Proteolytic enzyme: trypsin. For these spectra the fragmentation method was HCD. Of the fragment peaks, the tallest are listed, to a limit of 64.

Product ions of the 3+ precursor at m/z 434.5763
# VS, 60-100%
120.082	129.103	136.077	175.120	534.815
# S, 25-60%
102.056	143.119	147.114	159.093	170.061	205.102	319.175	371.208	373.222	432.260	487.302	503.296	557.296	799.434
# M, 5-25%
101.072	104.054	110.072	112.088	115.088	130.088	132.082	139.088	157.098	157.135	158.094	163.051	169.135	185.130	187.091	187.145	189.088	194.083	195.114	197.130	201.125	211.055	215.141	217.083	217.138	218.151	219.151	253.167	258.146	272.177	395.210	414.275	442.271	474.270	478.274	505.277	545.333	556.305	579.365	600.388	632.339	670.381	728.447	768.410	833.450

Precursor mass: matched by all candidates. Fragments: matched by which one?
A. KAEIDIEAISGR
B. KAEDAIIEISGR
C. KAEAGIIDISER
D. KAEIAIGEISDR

A fits best.

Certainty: 0.99
Ions assigned:
175.12  y1
319.18  y3
432.26  y4
503.30  y5
632.34  y6
442.27  b4
557.30  b5
670.38  b6
158.09  y1-NH3
414.28  a4
258.15  internal ISG
102.06  imm(E)
112.09  imm(R-NH3)